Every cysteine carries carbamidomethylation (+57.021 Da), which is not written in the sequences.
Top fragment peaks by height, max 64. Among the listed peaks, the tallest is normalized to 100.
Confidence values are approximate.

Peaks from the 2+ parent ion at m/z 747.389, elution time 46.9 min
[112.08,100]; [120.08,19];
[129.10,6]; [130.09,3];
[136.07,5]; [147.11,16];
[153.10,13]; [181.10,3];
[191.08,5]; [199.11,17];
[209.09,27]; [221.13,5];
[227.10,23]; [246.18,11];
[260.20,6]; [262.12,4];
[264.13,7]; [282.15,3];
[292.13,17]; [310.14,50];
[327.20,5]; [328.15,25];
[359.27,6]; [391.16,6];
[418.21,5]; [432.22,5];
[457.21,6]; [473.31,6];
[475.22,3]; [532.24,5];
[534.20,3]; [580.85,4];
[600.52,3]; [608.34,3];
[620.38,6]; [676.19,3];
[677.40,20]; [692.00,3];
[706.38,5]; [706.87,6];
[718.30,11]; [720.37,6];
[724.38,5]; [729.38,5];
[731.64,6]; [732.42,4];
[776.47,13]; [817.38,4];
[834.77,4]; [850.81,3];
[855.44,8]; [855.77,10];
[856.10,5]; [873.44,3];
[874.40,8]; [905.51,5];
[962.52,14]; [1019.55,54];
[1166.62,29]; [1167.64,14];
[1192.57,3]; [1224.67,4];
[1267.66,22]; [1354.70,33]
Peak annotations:
y1	147.11
y2	246.18
y3	359.27
y4	473.31
y5	620.38
y6	677.40
y7	776.47
y8	905.51
y9	962.52
y10	1019.55
y11	1166.62
y12	1267.66
y13	1354.70
b2	227.10
b3	328.15
b4	475.22
b5	532.24
b7	718.30
b8	817.38
b9	874.40
y1-H2O	129.10
y1-NH3	130.09
b2-H2O	209.09
b3-H2O	310.14
b4-H2O	457.21
a1	112.08
a2	199.11
int. FN	262.12
int. NIV	327.20
int. FGGE	391.16
int. VGFN	418.21
int. GFNI	432.22
imm(F)	120.08
Top hit: [Acetyl]-PSTFGGEVGFNIVK [99%]
Elemental formula: C69H104N16O21; Theoretical neutral mass: 1492.7562 Da; Matched intensity: 76%; Bonds covered: 13 of 13; Protein: Prostaglandin G/H synthase 1 (PTGS1, P23219); Species: Homo sapiens

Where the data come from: Sample origin: Homo sapiens. Protease for the digest: trypsin. Fragmentation mode: HCD.